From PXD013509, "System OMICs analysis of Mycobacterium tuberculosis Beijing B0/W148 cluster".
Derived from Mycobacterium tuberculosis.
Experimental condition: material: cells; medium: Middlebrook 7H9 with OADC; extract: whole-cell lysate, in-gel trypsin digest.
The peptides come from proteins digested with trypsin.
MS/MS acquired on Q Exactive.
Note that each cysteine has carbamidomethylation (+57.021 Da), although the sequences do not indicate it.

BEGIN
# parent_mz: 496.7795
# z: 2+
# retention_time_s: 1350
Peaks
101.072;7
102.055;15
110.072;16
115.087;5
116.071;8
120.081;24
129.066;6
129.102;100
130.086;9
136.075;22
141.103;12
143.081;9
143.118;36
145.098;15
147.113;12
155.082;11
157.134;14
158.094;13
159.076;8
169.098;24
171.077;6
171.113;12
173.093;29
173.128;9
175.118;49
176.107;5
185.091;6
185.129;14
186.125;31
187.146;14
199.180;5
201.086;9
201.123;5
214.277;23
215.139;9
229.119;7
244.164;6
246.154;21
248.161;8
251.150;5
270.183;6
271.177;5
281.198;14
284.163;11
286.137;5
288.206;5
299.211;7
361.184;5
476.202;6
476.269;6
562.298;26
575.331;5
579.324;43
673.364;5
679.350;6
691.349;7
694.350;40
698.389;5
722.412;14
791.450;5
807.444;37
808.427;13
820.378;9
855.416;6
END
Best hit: GKLDGYALR
Confidence: 0.99
Alternatives: none found
PTMs: none | Theoretical neutral mass: 991.5451 Da | Error: -0.6 ppm | Cleavages seen: 5 of 8 | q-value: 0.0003 | From protein: Glyceraldehyde-3-phosphate dehydrogenase (gap, P9WN83) | Organism: Mycobacterium tuberculosis | Neutral mass: 991.544 Da
Interpreted peaks:
- y1, 175.118
- y2, 288.206
- y5, 579.324
- y6, 694.350
- y7, 807.444
- b2, 186.125
- b3, 299.211
- y1-NH3, 158.094
- y2-NH3, 271.177
- y5-NH3, 562.298
- b2-NH3, 169.098
- b3-H2O, 281.198
- imm(Y), 136.075